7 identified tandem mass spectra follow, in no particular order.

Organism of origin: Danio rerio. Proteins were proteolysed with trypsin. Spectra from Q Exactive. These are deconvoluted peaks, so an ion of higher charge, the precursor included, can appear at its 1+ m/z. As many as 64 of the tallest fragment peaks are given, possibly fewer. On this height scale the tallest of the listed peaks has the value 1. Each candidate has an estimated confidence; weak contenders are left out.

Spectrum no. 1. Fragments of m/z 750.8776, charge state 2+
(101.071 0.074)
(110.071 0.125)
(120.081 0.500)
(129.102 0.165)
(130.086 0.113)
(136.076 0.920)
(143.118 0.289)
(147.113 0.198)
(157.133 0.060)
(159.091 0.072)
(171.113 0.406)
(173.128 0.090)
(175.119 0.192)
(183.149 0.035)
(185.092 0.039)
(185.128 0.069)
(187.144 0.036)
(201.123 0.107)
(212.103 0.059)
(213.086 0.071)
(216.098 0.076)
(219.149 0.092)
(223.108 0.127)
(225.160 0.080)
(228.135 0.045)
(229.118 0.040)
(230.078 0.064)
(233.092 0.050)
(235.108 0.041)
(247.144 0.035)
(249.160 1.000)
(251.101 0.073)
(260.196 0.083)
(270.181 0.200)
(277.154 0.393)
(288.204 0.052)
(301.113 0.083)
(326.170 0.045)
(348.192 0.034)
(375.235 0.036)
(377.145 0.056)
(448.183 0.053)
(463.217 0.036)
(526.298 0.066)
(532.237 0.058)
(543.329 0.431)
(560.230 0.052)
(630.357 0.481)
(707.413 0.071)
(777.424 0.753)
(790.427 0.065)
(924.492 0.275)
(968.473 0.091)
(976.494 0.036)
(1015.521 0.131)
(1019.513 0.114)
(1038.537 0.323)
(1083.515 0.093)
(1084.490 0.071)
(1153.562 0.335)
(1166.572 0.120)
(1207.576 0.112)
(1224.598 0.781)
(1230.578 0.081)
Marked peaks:
y1 +R: 175.119
y2 +I: 288.204
y3 +S: 375.235
y5 +PA: 543.329
y6 +S: 630.357
y7 +F: 777.424
y8 +F: 924.492
y9 +N: 1038.537
y10 +D: 1153.562
y11 +A: 1224.598
b2 +YI: 277.154
b3 +A: 348.192
b4 +D: 463.217
y5-NH3: 526.298
y11-NH3: 1207.576
b5-NH3: 560.230
a2: 249.160
int(IA-CO): 157.133
int(SI-CO): 173.128
int(SP): 185.092
int(IA): 185.128
int(SI): 201.123
int(DN): 230.078
int(FS): 235.108
int(ADN): 301.113
int(DNF): 377.145
int(ADNF): 448.183
immonium F: 120.081
immonium Y: 136.076
Likeliest peptide: YIADNFFSPASIR, 99%

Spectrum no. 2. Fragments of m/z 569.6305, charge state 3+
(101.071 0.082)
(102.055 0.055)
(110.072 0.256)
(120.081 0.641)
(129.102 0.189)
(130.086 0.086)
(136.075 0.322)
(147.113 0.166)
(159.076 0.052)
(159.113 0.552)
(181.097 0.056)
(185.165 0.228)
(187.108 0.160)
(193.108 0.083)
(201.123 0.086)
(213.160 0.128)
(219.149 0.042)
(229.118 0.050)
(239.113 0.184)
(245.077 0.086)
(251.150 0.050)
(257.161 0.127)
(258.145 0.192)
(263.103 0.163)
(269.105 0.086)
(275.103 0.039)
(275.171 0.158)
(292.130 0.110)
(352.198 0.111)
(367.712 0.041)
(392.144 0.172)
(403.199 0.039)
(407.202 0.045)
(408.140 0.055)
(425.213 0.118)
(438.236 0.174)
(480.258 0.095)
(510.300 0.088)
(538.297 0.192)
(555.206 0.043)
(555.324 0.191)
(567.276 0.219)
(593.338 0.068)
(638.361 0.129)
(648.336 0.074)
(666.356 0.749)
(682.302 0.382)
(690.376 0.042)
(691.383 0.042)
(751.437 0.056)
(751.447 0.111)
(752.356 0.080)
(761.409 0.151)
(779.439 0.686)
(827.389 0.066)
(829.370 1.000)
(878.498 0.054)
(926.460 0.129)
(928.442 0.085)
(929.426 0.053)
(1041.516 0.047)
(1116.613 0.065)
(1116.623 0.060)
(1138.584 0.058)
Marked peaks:
y1 +K: 147.113
y2 +Q: 275.171
y3 +Y: 438.236
y4 +E: 567.276
y5 +D: 682.302
y6 +F: 829.370
y7 +V: 928.442
y8 +L: 1041.516
b2 +SV: 187.108
b4 +TH: 425.213
b5 +L: 538.297
b6 +Q: 666.356
b7 +L: 779.439
y1-H2O: 129.102
y1-NH3: 130.086
y2-H2O: 257.161
y2-NH3: 258.145
b4-H2O: 407.202
a2: 159.113
a5: 510.300
a6: 638.361
a7: 751.447
int(LV-CO): 185.165
int(VT): 201.123
int(LV): 213.160
int(TH): 239.113
int(DE): 245.077
int(HL): 251.150
int(FD): 263.103
int(YQ): 292.130
int(THL): 352.198
int(FDE): 392.144
int(DEY): 408.140
int(THLQ): 480.258
int(FDEY): 555.206
immonium Q: 101.071
immonium E: 102.055
immonium H: 110.072
immonium F: 120.081
immonium Y: 136.075
Likeliest peptide: SVTHLQLVFDEYQK, 99%

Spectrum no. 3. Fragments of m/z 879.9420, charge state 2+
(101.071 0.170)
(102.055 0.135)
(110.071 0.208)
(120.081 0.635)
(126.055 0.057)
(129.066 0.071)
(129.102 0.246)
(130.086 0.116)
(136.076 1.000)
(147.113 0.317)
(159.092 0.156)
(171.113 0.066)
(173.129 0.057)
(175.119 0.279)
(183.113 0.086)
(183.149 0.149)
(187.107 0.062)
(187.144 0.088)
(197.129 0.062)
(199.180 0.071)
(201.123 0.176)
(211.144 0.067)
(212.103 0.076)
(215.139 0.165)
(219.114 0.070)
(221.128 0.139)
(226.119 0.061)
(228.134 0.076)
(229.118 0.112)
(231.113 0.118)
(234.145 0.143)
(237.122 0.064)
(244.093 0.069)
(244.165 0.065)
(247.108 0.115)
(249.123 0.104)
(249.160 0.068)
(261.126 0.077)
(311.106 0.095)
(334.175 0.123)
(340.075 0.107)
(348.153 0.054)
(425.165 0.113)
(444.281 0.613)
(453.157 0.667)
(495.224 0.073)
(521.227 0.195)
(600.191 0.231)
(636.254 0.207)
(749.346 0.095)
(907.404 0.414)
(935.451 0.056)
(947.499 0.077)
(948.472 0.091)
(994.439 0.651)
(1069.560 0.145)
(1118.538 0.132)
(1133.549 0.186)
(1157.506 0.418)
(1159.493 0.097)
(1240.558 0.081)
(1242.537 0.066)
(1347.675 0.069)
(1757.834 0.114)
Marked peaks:
y1 +K: 147.113
y2 +S: 234.145
y4 +PL: 444.281
y8: 947.499
b2 +FT: 249.123
y1-H2O: 129.102
y1-NH3: 130.086
y10-CH4SO: 1069.560
b2-H2O: 231.113
b4-H2O: 495.224
a2: 221.128
int(GEG): 244.093
immonium E: 102.055
immonium F: 120.081
immonium Y: 136.076
immonium W: 159.092
Likeliest peptide: FTYTLGEGM(ox)WLPLSK, 99%

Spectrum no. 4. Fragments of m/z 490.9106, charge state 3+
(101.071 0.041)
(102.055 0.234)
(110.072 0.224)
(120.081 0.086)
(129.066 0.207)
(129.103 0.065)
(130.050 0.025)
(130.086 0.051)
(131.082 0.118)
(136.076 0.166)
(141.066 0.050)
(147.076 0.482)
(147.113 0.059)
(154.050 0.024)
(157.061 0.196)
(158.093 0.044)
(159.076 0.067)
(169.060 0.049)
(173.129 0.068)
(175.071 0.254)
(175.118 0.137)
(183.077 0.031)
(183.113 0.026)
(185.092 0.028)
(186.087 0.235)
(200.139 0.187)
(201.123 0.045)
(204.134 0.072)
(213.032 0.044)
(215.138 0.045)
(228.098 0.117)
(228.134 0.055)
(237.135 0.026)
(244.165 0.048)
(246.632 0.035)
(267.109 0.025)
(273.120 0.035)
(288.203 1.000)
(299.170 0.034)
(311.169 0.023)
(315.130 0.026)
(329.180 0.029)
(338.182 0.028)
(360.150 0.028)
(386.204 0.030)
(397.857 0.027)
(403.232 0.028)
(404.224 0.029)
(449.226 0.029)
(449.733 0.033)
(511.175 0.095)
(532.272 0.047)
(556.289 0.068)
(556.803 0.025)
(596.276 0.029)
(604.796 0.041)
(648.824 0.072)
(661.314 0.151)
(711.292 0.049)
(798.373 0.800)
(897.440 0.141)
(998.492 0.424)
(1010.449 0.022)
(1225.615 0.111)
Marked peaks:
y1 +R: 175.118
y2 +L: 288.203
y3 +D: 403.232
y4 +E: 532.272
y5 +E: 661.314
y6 +H: 798.373
y7 +V: 897.440
y7++: 449.226
y8 +T: 998.492
y9++ +I: 556.289
y10 +N: 1225.615
y11++ +A: 648.824
b2 +SS: 175.071
b4 +AN: 360.150
y1-NH3: 158.093
y3-NH3: 386.204
y10-NH3++: 604.796
b2-H2O: 157.061
b3-H2O: 228.098
a2: 147.076
int(SA-CO): 131.082
int(SA-H2O): 141.066
int(SA): 159.076
int(TV-CO): 173.129
int(TV-H2O): 183.113
int(AN): 186.087
int(NI-CO): 200.139
int(TV): 201.123
int(IT): 215.138
int(NI): 228.134
int(VH): 237.135
int(HE): 267.109
int(SAN): 273.120
int(ANI): 299.170
int(NIT-H2O): 311.169
int(NIT): 329.180
int(TVH): 338.182
int(HEED): 511.175
immonium E: 102.055
immonium H: 110.072
Likeliest peptide: SSANITVHEEDLR, 99%

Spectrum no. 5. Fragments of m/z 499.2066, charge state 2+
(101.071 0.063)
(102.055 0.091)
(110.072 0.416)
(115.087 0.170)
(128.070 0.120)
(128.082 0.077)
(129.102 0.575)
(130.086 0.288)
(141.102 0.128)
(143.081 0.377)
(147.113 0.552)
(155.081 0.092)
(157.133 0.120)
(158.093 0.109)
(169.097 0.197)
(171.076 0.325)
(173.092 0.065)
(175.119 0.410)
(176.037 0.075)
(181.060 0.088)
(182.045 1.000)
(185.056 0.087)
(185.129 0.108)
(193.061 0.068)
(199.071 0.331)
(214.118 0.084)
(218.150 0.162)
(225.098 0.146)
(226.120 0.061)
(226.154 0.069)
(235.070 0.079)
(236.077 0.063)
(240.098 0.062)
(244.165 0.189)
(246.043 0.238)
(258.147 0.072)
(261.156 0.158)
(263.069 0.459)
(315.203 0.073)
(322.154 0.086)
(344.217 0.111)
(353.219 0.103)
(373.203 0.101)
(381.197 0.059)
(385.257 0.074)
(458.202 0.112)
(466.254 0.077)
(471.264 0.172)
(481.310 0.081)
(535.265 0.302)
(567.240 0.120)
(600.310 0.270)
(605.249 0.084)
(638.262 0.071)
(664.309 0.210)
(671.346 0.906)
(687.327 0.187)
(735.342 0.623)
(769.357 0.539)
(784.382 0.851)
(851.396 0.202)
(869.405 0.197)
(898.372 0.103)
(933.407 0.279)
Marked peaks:
y1 +R: 175.119
y2 +M(ox): 322.154
y4 +NV: 535.265
y5 +E: 664.309
y6 +A: 735.342
b2 +DM(ox): 263.069
y1-NH3: 158.093
y4-CH4SO: 471.264
y5-CH4SO: 600.310
y6-CH4SO: 671.346
b2-CH4SO: 199.071
immonium E: 102.055
Likeliest peptide: DM(ox)AENVM(ox)R, 99%

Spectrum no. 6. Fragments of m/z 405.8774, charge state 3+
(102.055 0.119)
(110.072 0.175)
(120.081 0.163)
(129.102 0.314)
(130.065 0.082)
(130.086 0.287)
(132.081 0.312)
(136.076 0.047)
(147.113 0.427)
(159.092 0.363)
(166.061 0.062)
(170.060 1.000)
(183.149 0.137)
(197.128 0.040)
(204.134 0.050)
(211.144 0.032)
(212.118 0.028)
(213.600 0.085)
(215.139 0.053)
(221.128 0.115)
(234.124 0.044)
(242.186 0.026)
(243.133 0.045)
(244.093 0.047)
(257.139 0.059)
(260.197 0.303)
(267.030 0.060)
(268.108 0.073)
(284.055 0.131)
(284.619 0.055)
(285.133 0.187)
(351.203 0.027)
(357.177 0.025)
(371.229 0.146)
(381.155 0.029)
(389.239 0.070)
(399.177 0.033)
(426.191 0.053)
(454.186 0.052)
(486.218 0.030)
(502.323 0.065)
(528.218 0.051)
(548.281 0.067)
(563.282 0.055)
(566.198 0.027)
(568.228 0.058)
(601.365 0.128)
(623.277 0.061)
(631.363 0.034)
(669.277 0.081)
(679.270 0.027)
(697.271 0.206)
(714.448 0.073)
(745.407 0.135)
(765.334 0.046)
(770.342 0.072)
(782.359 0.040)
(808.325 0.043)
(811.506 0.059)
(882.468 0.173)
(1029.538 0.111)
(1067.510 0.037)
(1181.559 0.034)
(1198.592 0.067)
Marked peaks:
y1 +K: 147.113
y2 +I: 260.197
y3 +E: 389.239
y4 +I: 502.323
y5 +E: 631.363
y6 +N: 745.407
y7 +H: 882.468
y8 +F: 1029.538
y1-H2O: 129.102
y1-NH3: 130.086
y2-H2O: 242.186
y3-H2O: 371.229
b4-NH3: 568.228
b4-NH3++: 284.619
b5-NH3: 697.271
int(NEI): 357.177
int(HNE): 381.155
int(FHN): 399.177
int(NEIE): 486.218
int(FHNE): 528.218
immonium E: 102.055
immonium H: 110.072
immonium F: 120.081
immonium W: 159.092
Likeliest peptide: WFHNEIEIK, 99%

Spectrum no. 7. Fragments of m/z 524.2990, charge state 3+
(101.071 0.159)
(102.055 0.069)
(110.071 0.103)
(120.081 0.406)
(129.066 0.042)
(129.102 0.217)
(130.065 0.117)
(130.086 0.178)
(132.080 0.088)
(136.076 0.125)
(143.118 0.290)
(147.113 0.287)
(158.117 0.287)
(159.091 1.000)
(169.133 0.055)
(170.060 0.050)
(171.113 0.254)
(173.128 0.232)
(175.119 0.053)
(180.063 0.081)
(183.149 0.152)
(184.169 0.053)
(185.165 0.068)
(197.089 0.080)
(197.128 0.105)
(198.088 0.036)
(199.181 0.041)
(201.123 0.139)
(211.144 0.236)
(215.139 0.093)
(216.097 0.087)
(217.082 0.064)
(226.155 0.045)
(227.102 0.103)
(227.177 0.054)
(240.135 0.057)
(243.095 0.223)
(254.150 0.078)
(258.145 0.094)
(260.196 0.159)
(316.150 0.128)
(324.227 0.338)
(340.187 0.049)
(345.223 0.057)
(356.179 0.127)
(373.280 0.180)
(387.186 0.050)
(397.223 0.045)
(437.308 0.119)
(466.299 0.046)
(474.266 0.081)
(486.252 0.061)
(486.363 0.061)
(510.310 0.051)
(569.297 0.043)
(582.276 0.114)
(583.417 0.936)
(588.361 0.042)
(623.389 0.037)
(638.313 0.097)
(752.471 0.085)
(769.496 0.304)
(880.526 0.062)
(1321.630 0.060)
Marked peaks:
y1 +K: 147.113
y2 +L: 260.196
y3 +L: 373.280
y4 +L: 486.363
y5 +P: 583.417
y6 +W: 769.496
b2 +VA: 171.113
b3 +S: 258.145
b5 +LD: 486.252
y1-H2O: 129.102
y1-NH3: 130.086
y6-NH3: 752.471
y7-NH3: 880.526
b3-H2O: 240.135
b6-H2O: 569.297
a2: 143.118
int(SL-CO): 173.128
int(PL-CO): 183.149
int(SQ-H2O): 198.088
int(LL-CO): 199.181
int(SL): 201.123
int(PL): 211.144
int(SQ): 216.097
int(DT): 217.082
int(LL): 227.177
int(SLD): 316.150
int(PLL): 324.227
int(ASLD): 387.186
int(WPL): 397.223
int(PLLL): 437.308
int(WPLL): 510.310
immonium Q: 101.071
immonium W: 159.091
Likeliest peptide: VASLDTSQWPLLLK, 99%